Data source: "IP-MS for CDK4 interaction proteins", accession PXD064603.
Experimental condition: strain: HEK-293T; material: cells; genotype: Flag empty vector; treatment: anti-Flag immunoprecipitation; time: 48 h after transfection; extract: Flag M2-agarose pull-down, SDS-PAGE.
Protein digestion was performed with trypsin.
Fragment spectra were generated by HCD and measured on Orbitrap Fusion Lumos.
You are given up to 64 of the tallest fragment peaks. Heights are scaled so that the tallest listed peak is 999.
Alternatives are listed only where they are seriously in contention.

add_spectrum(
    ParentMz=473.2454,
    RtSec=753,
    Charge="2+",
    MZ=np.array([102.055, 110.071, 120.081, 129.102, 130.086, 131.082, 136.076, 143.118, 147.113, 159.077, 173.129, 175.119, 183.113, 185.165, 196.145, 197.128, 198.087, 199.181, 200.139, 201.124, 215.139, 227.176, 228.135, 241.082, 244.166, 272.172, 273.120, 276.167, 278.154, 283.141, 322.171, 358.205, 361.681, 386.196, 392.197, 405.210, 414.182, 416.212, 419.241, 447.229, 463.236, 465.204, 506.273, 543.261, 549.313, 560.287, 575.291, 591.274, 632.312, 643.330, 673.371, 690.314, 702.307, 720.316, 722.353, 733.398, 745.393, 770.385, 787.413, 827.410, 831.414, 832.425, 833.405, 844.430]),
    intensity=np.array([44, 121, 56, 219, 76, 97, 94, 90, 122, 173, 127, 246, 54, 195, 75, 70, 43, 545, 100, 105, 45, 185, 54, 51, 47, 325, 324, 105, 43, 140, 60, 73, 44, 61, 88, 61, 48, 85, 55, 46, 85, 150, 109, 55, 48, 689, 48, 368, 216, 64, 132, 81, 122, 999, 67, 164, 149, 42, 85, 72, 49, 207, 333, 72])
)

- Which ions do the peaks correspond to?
  147.11 y1
278.15 y2
392.20 y3
463.24 y4
560.29 y5
673.37 y6
787.41 y7
844.43 y8
159.08 b2
273.12 b3
129.10 y1-18
130.09 y1-17
543.26 y5-17
770.39 y7-17
827.41 y8-17
131.08 a2
283.14 PAN internal
414.18 PANM internal

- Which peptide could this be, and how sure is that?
  TGNLPANMK, 0.99